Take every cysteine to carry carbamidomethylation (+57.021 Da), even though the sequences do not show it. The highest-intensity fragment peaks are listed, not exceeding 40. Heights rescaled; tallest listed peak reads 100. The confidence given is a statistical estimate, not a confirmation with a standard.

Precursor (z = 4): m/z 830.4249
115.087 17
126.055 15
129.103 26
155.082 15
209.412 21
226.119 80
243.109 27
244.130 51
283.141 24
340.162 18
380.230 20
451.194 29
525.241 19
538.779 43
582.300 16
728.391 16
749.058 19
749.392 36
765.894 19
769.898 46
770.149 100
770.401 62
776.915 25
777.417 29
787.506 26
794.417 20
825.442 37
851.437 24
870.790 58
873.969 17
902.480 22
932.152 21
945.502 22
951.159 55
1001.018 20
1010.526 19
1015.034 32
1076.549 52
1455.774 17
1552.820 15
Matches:
- AGNPQGPSPQGGNKPQGPPPPPGKPQGPPPQGGNK, probability 0.90
Mods: none
Formula: C144H224N46O45
Calculated mass: 3317.6654 Da
Precursor mass error: +1.5 ppm
Explained intensity: 83%
Bonds covered: 14 of 34
Organism: Homo sapiens
Annotated peaks: [(794.42, "y8"), (851.44, "y9"), (1076.55, "y11"), (538.78, "y11²⁺"), (1455.77, "y15"), (728.39, "y15²⁺"), (1552.82, "y16"), (776.92, "y16²⁺"), (825.44, "y17²⁺"), (873.97, "y18²⁺"), (902.48, "y19²⁺"), (1015.03, "y21²⁺"), (870.79, "y27³⁺"), (932.15, "y29³⁺"), (951.16, "y30³⁺"), (769.90, "y32⁴⁺"), (243.11, "b3"), (340.16, "b4"), (525.24, "b6"), (129.10, "y1-H2O"), (244.13, "y2-NH3"), (451.19, "b5-NH3"), (155.08, "int(GP)"), (226.12, "int(PQ)"), (283.14, "int(PQG)"), (380.23, "int(PPGK)"), (582.30, "int(PQGGNK)"), (770.15, "y32⁴⁺ isotope"), (770.40, "y32⁴⁺ 2nd isotope"), (777.42, "y16²⁺ isotope")]

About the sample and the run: The sample was sourced from Homo sapiens. Fragmentation technique: HCD.